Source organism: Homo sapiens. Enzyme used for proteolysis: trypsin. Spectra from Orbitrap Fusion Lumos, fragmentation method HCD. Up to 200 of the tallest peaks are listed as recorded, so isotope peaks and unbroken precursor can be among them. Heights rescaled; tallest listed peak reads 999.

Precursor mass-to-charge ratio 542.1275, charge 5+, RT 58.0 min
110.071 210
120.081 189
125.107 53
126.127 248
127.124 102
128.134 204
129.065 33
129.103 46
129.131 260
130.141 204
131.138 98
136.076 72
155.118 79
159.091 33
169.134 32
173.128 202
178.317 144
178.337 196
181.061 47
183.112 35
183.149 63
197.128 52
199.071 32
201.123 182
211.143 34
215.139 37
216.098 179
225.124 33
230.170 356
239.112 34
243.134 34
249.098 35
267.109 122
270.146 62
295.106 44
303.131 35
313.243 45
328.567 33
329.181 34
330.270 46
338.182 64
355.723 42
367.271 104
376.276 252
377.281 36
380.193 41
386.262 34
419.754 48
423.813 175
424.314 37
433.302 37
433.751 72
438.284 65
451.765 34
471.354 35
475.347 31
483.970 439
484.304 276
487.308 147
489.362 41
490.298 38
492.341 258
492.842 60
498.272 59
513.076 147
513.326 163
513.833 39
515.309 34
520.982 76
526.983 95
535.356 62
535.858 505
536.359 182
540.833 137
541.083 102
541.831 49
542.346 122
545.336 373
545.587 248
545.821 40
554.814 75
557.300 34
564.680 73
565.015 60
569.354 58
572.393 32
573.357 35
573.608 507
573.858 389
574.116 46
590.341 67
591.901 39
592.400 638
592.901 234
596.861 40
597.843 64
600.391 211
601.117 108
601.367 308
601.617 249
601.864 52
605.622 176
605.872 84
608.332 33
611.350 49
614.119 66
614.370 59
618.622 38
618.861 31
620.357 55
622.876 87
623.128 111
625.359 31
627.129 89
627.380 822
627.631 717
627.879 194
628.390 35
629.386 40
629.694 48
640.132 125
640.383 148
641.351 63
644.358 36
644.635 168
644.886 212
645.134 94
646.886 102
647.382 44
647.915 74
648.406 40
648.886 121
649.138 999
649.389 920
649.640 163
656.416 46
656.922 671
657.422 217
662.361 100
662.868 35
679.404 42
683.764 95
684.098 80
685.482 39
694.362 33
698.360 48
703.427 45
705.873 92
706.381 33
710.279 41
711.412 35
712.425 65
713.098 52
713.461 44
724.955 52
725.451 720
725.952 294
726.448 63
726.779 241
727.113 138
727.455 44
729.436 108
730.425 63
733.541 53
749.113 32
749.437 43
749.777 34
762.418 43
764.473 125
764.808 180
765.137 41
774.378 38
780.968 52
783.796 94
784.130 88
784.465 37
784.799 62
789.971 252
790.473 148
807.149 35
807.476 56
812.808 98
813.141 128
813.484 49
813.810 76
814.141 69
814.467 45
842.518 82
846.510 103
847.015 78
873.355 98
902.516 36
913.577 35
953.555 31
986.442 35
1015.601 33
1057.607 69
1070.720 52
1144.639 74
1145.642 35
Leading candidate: LSSQIEK(+229.16)LEHEISHLK(+229.16)K(+229.16)
Match confidence: near certain
Modifications: a TMT 6/10/11-plex tag on K7, a TMT 6/10/11-plex tag on K16 and a TMT 6/10/11-plex tag on K17; Elemental formula: C113[13C]12H211N28[15N]3O34; Monoisotopic mass: 2705.6048 Da; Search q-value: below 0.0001; Protein: Nucleoprotein TPR (TPR, P12270); Neutral mass: 2705.601 Da; Order not shown by the fragments: L1-S2, S3-Q4
Peak identities: [(110.071, "H immonium"), (126.127, "reporter"), (127.124, "reporter"), (128.134, "reporter"), (129.131, "reporter"), (130.141, "reporter"), (131.138, "reporter"), (173.128, "a(2)"), (183.112, "b(2)-H2O"), (201.123, "b(2)"), (230.170, "whole tag"), (270.146, "b(3)-H2O"), (303.131, "int(SSQ)"), (328.567, "y(4)³⁺"), (329.181, "int(SQI)"), (338.182, "int(ISH)"), (367.271, "y(2)²⁺"), (376.276, "y(1)"), (377.281, "y(1) isotope"), (380.193, "int(LEH)"), (423.813, "y(3)²⁺"), (424.314, "y(3)²⁺ isotope"), (438.284, "y(7)³⁺"), (483.970, "y(8)³⁺"), (484.304, "y(8)³⁺ isotope"), (492.341, "y(4)²⁺"), (492.842, "y(4)²⁺ isotope"), (526.983, "y(9)³⁺"), (535.858, "y(5)²⁺"), (536.359, "y(5)²⁺ isotope"), (564.680, "y(10)³⁺"), (565.015, "y(10)³⁺ isotope"), (592.400, "y(6)²⁺"), (592.901, "y(6)²⁺ isotope"), (600.391, "int(IEK(+229.16))"), (620.357, "b(9)-H2O²⁺"), (647.915, "y(7)-H2O²⁺"), (648.406, "y(7)-NH3²⁺"), (656.922, "y(7)²⁺"), (657.422, "y(7)²⁺ isotope"), (683.764, "y(11)³⁺"), (684.098, "y(11)³⁺ isotope"), (725.451, "y(8)²⁺"), (725.952, "y(8)²⁺ isotope"), (726.448, "y(8)²⁺ 2nd isotope"), (726.779, "y(12)³⁺"), (727.113, "y(12)³⁺ isotope"), (729.436, "int(EK(+229.16)LE)"), (733.541, "y(2)"), (762.418, "b(11)²⁺"), (764.473, "y(13)³⁺"), (764.808, "y(13)³⁺ isotope"), (765.137, "y(13)³⁺ 2nd isotope"), (780.968, "y(9)-H2O²⁺"), (789.971, "y(9)²⁺"), (790.473, "y(9)²⁺ isotope"), (846.510, "y(10)²⁺"), (847.015, "y(10)²⁺ isotope"), (1015.601, "b(7)")]